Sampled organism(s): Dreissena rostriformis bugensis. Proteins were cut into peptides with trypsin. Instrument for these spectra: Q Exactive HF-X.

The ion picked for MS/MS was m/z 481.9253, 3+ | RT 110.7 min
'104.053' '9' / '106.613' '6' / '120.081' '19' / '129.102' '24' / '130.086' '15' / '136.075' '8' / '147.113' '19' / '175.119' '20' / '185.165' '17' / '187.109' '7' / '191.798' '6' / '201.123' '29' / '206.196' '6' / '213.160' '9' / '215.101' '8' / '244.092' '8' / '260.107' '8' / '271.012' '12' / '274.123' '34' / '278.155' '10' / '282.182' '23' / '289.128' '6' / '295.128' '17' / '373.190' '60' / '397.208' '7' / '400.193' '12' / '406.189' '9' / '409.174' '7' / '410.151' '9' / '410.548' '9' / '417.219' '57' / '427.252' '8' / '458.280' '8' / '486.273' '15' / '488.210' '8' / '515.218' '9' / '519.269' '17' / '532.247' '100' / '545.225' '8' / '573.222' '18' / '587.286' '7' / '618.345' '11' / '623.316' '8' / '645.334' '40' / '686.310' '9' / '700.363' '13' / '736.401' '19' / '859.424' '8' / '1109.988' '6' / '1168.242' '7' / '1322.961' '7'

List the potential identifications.
LC[+57.0215]VIVDVIDQNR - secure

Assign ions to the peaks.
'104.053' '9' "n/a" / '106.613' '6' "n/a" / '120.081' '19' "n/a" / '129.102' '24' "n/a" / '130.086' '15' "n/a" / '136.075' '8' "n/a" / '147.113' '19' "n/a" / '175.119' '20' "y1" / '185.165' '17' "int(VI-CO)" / '187.109' '7' "int(VD-CO)" / '191.798' '6' "n/a" / '201.123' '29' "n/a" / '206.196' '6' "n/a" / '213.160' '9' "int(VI)" / '215.101' '8' "int(VD)" / '244.092' '8' "int(DQ)" / '260.107' '8' "int(C[+57.0215]V)" / '271.012' '12' "n/a" / '274.123' '34' "b2" / '278.155' '10' "n/a" / '282.182' '23' "n/a" / '289.128' '6' "n/a" / '295.128' '17' "n/a" / '373.190' '60' "b3" / '397.208' '7' "n/a" / '400.193' '12' "y3-NH3" / '406.189' '9' "n/a" / '409.174' '7' "n/a" / '410.151' '9' "n/a" / '410.548' '9' "n/a" / '417.219' '57' "y3" / '427.252' '8' "int(VIVD)" / '458.280' '8' "a4" / '486.273' '15' "b4" / '488.210' '8' "n/a" / '515.218' '9' "y4-NH3" / '519.269' '17' "n/a" / '532.247' '100' "y4" / '545.225' '8' "n/a" / '573.222' '18' "n/a" / '587.286' '7' "n/a" / '618.345' '11' "n/a" / '623.316' '8' "n/a" / '645.334' '40' "y5" / '686.310' '9' "n/a" / '700.363' '13' "b6" / '736.401' '19' "n/a" / '859.424' '8' "y7" / '1109.988' '6' "n/a" / '1168.242' '7' "n/a" / '1322.961' '7' "n/a"

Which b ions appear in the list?
b2, b3, b4 and b6.

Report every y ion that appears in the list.
y1, y3, y4, y5 and y7.

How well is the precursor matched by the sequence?
The computed m/z is 481.9257; the error is therefore -0.7 ppm.

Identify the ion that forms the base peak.
The signal at m/z 532.247 corresponds to y4, namely the last 4 residues (DQNR), charge 1+.